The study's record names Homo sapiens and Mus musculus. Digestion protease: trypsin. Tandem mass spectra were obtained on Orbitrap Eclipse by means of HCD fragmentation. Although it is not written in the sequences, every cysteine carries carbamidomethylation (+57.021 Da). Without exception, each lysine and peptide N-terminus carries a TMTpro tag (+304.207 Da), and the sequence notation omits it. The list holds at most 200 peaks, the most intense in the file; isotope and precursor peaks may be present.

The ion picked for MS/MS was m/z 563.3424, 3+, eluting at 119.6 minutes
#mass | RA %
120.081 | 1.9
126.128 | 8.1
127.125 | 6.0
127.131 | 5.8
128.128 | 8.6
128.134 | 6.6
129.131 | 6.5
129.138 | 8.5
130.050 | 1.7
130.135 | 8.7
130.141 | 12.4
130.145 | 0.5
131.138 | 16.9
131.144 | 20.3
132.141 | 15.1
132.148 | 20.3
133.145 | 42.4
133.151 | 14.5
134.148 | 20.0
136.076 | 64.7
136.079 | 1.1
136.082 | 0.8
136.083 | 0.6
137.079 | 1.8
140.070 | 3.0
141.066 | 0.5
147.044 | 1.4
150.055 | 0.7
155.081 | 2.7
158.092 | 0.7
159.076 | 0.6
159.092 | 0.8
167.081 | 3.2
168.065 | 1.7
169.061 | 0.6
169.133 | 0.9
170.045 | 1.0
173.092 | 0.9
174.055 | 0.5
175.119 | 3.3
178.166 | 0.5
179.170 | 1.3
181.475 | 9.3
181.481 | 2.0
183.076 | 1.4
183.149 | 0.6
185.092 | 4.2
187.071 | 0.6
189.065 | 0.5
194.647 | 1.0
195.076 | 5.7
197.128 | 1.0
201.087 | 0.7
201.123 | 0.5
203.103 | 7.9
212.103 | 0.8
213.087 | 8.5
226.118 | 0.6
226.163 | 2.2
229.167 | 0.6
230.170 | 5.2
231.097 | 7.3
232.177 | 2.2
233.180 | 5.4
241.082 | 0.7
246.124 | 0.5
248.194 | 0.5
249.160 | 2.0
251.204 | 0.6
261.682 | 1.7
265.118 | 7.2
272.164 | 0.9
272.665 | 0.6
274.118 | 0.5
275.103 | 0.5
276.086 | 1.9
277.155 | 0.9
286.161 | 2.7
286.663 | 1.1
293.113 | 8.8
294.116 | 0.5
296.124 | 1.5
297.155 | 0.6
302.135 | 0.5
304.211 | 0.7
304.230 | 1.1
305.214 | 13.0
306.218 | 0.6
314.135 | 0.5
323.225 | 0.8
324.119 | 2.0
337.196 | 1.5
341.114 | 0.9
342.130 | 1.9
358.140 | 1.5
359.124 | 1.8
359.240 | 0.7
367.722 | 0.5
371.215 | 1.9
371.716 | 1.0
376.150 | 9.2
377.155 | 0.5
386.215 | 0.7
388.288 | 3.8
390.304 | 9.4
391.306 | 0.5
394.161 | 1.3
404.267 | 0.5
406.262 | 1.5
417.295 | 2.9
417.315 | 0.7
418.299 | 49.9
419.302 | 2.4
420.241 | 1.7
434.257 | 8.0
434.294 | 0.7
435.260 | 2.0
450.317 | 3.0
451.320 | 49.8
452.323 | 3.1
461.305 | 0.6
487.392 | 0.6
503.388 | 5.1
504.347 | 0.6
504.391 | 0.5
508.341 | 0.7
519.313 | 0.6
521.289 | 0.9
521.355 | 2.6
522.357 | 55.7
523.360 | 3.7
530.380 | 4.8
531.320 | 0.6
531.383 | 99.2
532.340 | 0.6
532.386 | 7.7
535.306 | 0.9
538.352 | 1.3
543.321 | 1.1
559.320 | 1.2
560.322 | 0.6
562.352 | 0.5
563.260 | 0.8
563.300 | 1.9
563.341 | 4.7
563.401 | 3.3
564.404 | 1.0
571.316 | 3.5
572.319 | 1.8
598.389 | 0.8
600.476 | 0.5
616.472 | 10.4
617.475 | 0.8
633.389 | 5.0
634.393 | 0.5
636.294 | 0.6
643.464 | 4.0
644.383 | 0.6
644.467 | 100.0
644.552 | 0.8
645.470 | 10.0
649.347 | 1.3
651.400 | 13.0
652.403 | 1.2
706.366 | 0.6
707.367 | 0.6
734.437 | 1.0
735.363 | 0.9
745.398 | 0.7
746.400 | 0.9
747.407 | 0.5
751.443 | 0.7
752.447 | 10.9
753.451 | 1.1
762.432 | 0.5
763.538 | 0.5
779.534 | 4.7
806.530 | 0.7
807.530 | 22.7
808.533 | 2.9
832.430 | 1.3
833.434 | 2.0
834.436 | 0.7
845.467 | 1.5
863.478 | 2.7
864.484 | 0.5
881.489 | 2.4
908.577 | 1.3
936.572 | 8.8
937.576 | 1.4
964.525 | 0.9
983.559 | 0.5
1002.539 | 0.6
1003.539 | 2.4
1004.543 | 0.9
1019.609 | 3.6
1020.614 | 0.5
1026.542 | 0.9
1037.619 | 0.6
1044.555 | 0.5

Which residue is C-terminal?
Lysine [K].

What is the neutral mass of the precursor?
(m/z − 1.00728) × 3 = 1687.005 Da.

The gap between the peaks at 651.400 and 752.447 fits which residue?
The observed gap, 101.047, agrees with the residue mass of threonine (T), 101.048.

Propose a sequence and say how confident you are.
#1 LLIYETEAK: 99%

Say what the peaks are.
b3 at 644.467, b2 at 531.383, Imm-Y at 136.076, y2 at 522.357, b1 at 418.299, y1 at 451.320, reporter at 133.145, b4 at 807.530, reporter at 132.148, reporter at 131.144, reporter at 134.148, reporter at 131.138, reporter at 132.141, reporter at 133.151, y3 at 651.400, cleaved tag at 305.214, reporter at 130.141, y4 at 752.447, a3 at 616.472, b3 13C at 645.470, a1 at 390.304, YET-H2O internal at 376.150, YE internal at 293.113, b5 at 936.572, reporter at 130.135, reporter at 128.128, ET-H2O internal at 213.087, reporter at 129.138, reporter at 126.128, ET-CO internal at 203.103, b2 13C at 532.386, ET internal at 231.097, YE-CO internal at 265.118, reporter at 128.134, reporter at 129.131, reporter at 127.125, reporter at 127.131, a2 at 503.388, y3-H2O at 633.389, precursor+++ at 563.341, a4 at 779.534, y2 13C at 523.360, b6-H2O at 1019.609, y1 13C at 452.323, b4 13C at 808.533, y5-H2O at 863.478, b1 13C at 419.302, y5 at 881.489, y1++ at 226.163, IY-CO internal at 249.160, y2++ at 261.682, b5 13C at 937.576, EA-H2O internal at 183.076, a5 at 908.577, YET internal at 394.161, y3 13C at 652.403, y4 13C at 753.451, y4-H2O at 734.437, y6-H2O at 1026.542, IY internal at 277.155, EA-CO internal at 173.092, a3 13C at 617.475, EA internal at 201.087, y1-NH3 at 434.294, cleaved tag 13C at 306.218, b6 at 1037.619, y2-H2O at 504.347, YET-H2O internal 13C at 377.155, a2 13C at 504.391, y3-H2O 13C at 634.393, b6-H2O 13C at 1020.614, TEA internal at 302.135, YE internal 13C at 294.116, y4-H2O++ at 367.722, y5-H2O 13C at 864.484, a1 13C at 391.306, YE-H2O internal at 275.103, y6 at 1044.555, reporter at 130.145

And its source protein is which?
RNA-binding protein 25 (RBM25, P49756, Homo sapiens), residues 829 to 837 (shared; other genes: 1).

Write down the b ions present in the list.
b1, b2, b3, b4, b5 and b6.